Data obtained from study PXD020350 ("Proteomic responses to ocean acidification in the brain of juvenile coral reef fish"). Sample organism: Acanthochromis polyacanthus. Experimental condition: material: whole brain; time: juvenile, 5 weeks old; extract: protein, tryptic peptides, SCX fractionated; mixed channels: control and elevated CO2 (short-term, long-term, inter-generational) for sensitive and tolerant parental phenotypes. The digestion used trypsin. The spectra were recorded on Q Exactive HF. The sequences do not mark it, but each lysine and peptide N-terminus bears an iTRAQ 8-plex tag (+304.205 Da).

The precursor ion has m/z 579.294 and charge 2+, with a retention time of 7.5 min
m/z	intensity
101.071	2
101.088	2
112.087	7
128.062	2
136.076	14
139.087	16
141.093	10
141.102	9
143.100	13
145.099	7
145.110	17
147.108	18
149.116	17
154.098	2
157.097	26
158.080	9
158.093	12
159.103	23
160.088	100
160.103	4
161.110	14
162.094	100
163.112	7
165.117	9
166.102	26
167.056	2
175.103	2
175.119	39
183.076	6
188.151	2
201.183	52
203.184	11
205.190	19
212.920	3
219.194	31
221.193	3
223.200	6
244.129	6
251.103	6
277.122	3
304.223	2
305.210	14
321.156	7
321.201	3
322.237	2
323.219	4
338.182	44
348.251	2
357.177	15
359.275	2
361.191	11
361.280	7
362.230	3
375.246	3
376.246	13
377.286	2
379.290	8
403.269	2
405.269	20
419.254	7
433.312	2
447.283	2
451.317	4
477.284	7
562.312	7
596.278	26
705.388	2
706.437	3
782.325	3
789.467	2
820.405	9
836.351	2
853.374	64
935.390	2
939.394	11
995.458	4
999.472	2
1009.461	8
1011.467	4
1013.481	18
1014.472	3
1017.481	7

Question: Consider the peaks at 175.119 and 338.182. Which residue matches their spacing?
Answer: Between the peaks lies a gap of 163.063, matching tyrosine (Y), for which the residue mass is 163.063.

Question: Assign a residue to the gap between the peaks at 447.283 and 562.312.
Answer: The peaks are 115.029 apart, matching aspartate (D) with residue mass 115.027.

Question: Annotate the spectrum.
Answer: [(175.119, "y1"), (338.182, "y2"), (596.278, "y5"), (376.246, "b1"), (447.283, "b2"), (562.312, "b3"), (820.405, "b6"), (158.093, "y1-NH3"), (321.156, "y2-NH3"), (348.251, "a1"), (112.087, "immonium R-NH3"), (136.076, "immonium Y"), (305.210, "tag ion")]

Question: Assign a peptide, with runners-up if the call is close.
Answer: AADGNSYR
Conf.: very likely, 95%